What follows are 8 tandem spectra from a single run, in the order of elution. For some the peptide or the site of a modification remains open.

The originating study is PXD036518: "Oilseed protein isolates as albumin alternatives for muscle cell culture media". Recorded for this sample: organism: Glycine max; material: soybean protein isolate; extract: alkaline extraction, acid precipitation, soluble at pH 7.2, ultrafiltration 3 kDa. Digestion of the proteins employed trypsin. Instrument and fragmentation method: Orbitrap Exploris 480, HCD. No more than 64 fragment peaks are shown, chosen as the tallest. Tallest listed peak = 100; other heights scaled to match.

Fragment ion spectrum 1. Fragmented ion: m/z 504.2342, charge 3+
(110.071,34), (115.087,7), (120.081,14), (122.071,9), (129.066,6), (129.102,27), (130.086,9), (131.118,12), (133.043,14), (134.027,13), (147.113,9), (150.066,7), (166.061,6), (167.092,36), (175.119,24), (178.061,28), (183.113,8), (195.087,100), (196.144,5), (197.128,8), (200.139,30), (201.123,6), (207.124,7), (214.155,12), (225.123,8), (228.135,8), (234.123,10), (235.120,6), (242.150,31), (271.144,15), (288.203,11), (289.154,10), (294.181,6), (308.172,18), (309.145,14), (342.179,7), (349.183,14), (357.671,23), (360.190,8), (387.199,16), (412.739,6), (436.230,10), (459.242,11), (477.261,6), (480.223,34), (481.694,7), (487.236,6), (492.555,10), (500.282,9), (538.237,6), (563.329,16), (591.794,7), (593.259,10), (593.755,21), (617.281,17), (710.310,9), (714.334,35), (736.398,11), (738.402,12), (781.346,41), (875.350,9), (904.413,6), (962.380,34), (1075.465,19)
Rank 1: no reliable match

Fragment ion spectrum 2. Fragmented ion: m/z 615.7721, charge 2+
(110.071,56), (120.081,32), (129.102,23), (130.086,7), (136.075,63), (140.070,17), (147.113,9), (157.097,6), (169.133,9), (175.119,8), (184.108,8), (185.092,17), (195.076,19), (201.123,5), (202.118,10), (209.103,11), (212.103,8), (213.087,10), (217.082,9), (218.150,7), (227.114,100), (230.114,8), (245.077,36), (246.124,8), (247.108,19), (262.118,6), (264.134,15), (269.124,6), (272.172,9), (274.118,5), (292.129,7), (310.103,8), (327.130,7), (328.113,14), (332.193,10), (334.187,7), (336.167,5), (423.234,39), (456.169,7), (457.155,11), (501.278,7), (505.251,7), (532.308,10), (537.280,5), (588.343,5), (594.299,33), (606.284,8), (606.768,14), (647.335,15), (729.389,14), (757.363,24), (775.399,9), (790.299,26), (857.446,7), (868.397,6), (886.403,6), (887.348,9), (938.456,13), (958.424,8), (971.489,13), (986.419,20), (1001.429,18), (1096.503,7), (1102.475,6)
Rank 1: QTDEYGNPVHA
How sure: very strong
Other possibilities: none
Annotated peaks: y(2) at 227.11, Imm-Y at 136.08, Imm-H at 110.07, y(4) at 423.23, DE internal at 245.08, y(6) at 594.30, b(7)-H2O at 790.30, y(7) at 757.36, b(9)-H2O at 986.42, y(9) at 1001.43, b(3)-NH3 at 328.11, prec-H2O 2+ at 606.77, b(4)-NH3 at 457.16, y(2)-H2O at 209.10, a(2) at 202.12, b(2)-NH3 at 213.09, b(8)-H2O at 887.35, TD internal at 217.08, b(2)-H2O at 212.10, b(2) at 230.11, b(4)-H2O at 456.17, b(3)-H2O at 327.13, PVH internal at 334.19, y(8) at 886.40, GNP internal at 269.12, y(10) at 1102.48, y(8)-H2O at 868.40, y(5) at 537.28

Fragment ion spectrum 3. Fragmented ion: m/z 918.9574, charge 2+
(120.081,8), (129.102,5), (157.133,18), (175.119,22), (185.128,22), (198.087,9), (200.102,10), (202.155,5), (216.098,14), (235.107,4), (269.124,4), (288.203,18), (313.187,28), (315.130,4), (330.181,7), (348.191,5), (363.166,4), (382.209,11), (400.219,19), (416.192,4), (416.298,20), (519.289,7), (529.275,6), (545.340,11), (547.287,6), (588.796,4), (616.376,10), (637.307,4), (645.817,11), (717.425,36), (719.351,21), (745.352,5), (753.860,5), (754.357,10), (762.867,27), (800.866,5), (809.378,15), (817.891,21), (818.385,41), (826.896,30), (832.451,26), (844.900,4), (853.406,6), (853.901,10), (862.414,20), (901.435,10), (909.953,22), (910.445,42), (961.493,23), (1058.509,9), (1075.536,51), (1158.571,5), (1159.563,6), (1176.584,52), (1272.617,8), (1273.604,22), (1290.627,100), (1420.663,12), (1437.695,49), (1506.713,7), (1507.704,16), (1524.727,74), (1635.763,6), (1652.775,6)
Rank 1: LAQSFNTNEDTAEKLR
How sure: very strong
Other possibilities: none
Annotated peaks: y(11) at 1290.63, y(13) at 1524.73, y(10) at 1176.58, y(9) at 1075.54, y(12) at 1437.70, prec-NH3 2+ at 910.45, y(14)-NH3 2+ at 818.39, y(6) at 717.43, y(14) 2+ at 826.90, b(3) at 313.19, y(13) 2+ at 762.87, y(7) at 832.45, y(8) at 961.49, prec-H2O 2+ at 909.95, y(1) at 175.12, y(11)-NH3 at 1273.60, b(2) at 185.13, y(12) 2+ at 719.35, y(14)-H2O 2+ at 817.89, y(3) at 416.30, y(15) 2+ at 862.41, b(4) at 400.22, a(2) at 157.13, y(2) at 288.20, y(13)-NH3 at 1507.70, QS internal at 216.10, y(12)-NH3 at 1420.66, b(4)-H2O at 382.21, y(11) 2+ at 645.82, y(4) at 545.34, y(5) at 616.38, AQ internal at 200.10, y(15)-NH3 2+ at 853.90, y(13)-NH3 2+ at 754.36, QS-H2O internal at 198.09, y(9)-NH3 at 1058.51, y(11)-H2O at 1272.62, Imm-F at 120.08, y(13)-H2O at 1506.71, a(5) at 519.29, y(15)-H2O 2+ at 853.41, y(14)-NH3 at 1635.76, b(5)-H2O at 529.28, y(14) at 1652.78, y(10)-NH3 at 1159.56, b(5) at 547.29, b(7)-NH3 at 745.35, y(10)-H2O at 1158.57, y(13)-H2O 2+ at 753.86, QSF internal at 363.17, y(10) 2+ at 588.80, SF internal at 235.11, y(11)-NH3 2+ at 637.31

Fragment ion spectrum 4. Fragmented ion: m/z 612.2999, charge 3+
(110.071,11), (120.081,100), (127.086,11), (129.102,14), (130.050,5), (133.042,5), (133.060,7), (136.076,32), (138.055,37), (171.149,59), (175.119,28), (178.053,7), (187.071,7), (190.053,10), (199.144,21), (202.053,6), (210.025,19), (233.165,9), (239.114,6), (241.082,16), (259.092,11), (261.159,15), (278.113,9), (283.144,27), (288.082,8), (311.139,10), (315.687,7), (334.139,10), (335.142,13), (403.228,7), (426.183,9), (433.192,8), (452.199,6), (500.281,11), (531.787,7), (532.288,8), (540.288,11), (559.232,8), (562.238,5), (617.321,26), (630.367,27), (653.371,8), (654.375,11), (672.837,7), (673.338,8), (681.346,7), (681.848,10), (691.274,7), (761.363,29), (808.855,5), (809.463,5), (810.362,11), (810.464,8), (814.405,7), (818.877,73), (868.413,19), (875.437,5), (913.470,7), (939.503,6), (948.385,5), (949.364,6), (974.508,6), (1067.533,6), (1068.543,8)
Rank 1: VVN(+0.98)C(+57.02)QGNAVFDGELRR
How sure: very strong
Other possibilities: none
Annotated peaks: Imm-F at 120.08, y(14) 2+ at 818.88, a(2) at 171.15, y(13) 2+ at 761.36, y(1) at 175.12, y(5) at 630.37, y(11) 2+ at 617.32, b(2) at 199.14, y(15) 2+ at 868.41, y(14)-NH3 2+ at 810.36, y(12) 2+ isotope at 681.85, y(12)-NH3 2+ isotope at 673.34, y(9) 2+ isotope at 532.29, y(5) 2+ at 315.69, GE internal at 187.07, y(12)-NH3 2+ at 672.84, y(9) 2+ at 531.79, y(12) 2+ at 681.35, y(8)-NH3 at 974.51, Imm-C(cam) at 133.04, y(7)-NH3 at 875.44

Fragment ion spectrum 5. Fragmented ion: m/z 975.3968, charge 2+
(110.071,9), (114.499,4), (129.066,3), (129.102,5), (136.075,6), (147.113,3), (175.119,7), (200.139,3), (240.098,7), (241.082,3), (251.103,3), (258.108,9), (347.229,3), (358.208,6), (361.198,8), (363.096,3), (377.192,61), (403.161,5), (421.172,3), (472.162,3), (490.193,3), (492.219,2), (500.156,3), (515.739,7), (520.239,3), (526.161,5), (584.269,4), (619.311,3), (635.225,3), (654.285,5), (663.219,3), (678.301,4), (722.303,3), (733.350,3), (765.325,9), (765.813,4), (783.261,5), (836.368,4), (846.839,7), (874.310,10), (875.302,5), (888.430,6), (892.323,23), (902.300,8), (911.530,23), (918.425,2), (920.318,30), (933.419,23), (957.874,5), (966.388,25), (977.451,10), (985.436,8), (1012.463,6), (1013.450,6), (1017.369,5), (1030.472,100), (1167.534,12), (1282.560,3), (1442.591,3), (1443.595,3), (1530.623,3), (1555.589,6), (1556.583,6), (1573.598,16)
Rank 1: EQYSC(+57.02)DHPPASWDW(+15.99)R
How sure: strong
Other possibilities: none
Annotated peaks: y(8) at 1030.47, y(2) at 377.19, b(7) at 920.32, prec-H2O 2+ at 966.39, a(7) at 892.32, y(7) at 933.42, b(13) at 1573.60, y(9) at 1167.53, b(2) at 258.11, y(5) at 765.33, Imm-H at 110.07, b(7)-H2O at 902.30, y(1) at 175.12, y(8) 2+ at 515.74, b(2)-H2O at 240.10, y(13) 2+ at 846.84, Imm-Y at 136.08, y(8)-H2O at 1012.46, y(8)-NH3 at 1013.45, b(13)-NH3 at 1556.58, b(13)-H2O at 1555.59, PPASWD internal at 654.29, b(8) at 1017.37, YSC(+57.02)D internal at 526.16, b(3)-H2O at 403.16, b(6) at 783.26, y(6) at 836.37, y(9) 2+ at 584.27, y(4) at 678.30, b(4)-H2O at 490.19, y(10) at 1282.56, y(11) isotope at 1443.60, y(11) at 1442.59, SC(+57.02)D internal at 363.10, b(2)-NH3 at 241.08, b(3) at 421.17, SC(+57.02)DH internal at 500.16, YS internal at 251.10, y(3) at 492.22

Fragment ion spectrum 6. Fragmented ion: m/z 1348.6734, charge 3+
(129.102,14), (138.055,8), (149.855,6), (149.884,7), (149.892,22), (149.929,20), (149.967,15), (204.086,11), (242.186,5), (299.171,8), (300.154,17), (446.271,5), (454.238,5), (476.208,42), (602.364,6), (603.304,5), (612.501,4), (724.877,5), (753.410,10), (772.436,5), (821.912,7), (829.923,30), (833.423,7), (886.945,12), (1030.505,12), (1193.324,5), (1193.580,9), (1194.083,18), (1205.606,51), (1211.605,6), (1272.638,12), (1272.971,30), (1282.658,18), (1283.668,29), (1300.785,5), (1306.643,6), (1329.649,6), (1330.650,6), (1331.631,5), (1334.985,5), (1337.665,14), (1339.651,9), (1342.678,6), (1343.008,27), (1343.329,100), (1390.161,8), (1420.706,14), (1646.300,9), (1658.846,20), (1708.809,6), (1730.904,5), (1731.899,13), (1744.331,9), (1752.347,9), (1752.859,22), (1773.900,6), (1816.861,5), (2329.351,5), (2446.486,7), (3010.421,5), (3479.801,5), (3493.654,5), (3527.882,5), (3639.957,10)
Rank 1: LN(+0.98)ALKPDNRIESEGGFIETWNPNNKPFQC(+57.02)AGVALSR
How sure: strong
Other possibilities: none
Annotated peaks: y(11) at 1205.61, y(34) 3+ isotope at 1272.97, y(15) 2+ at 829.92, prec-NH3 3+ at 1343.01, y(31) 2+ isotope at 1752.86, y(15) at 1658.85, b(21) 2+ isotope at 1194.08, b(3) at 300.15, y(18) 2+ at 1030.51, y(16) 2+ at 886.95, y(34) 3+ at 1272.64, b(7) at 753.41, y(29) 2+ at 1646.30, b(21) 2+ at 1193.58, y(31) 2+ at 1752.35, y(25) 2+ at 1390.16, AGVA internal at 299.17, y(8) at 833.42, prec-H2O 3+ at 1342.68, y(6) at 602.36, PNNK internal at 454.24, y(4) at 446.27, y(11) 2+ at 603.30

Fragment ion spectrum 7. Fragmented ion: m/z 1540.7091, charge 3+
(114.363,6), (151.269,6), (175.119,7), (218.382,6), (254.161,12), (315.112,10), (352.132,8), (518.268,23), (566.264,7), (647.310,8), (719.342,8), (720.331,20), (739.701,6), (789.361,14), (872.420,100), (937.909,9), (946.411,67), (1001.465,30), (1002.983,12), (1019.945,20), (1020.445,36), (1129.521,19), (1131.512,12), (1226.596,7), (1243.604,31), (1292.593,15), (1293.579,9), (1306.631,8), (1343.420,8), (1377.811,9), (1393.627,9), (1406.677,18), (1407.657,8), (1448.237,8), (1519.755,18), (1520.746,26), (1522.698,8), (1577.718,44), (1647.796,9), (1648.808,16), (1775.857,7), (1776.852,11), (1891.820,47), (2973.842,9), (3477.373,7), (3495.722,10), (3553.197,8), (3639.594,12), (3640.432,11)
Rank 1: RPSYTN(+0.98)GPQEIYIQQGNGIFGM(+15.99)IFPGC(+57.02)PSTYQEPQESQQR
How sure: weak
Other possibilities: RPSYTNGPQEIYIQQGN(+0.98)GIFGM(+15.99)IFPGC(+57.02)PSTYQEPQESQQR, very weak; RPSYTNGPQEIYIQ(+0.98)QGNGIFGM(+15.99)IFPGC(+57.02)PSTYQEPQESQQR, very weak
Positional isomers that this scan does not fully resolve.
Annotated peaks, taking the likeliest candidate: y(7) at 872.42, y(16) 2+ at 946.41, y(16) at 1891.82, y(13) at 1577.72, y(17) 2+ isotope at 1020.45, y(8) at 1001.47, b(13) at 1520.75, y(4) at 518.27, y(17) 2+ at 1019.95, b(6) at 720.33, y(9) at 1129.52, b(14) at 1648.81, y(10) at 1292.59, y(13) 2+ at 789.36, b(18) 2+ at 1002.98, b(10) at 1131.51, b(2) at 254.16, b(15) at 1776.85, PGC(+57.02) internal at 315.11, y(11) at 1393.63, y(16)-NH3 2+ at 937.91, b(12) at 1407.66, y(5) at 647.31, FGM(+15.99) internal at 352.13, b(11)-H2O at 1226.60, y(1) at 175.12, b(10) 2+ at 566.26

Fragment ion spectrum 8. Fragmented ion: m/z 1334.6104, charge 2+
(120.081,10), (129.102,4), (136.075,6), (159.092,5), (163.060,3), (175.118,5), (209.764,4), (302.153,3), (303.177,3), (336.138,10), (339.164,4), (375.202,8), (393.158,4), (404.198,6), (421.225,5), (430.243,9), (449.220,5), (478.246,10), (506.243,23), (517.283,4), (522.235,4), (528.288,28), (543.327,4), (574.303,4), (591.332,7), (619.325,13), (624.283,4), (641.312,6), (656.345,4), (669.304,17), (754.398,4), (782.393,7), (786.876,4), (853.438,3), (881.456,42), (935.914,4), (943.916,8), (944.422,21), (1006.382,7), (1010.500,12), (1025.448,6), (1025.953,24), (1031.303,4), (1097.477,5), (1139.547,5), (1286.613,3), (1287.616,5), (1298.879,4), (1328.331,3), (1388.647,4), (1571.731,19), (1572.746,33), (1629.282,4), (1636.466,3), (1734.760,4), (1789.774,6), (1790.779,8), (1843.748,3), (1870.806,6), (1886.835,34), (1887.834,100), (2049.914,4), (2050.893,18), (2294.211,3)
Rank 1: no confident match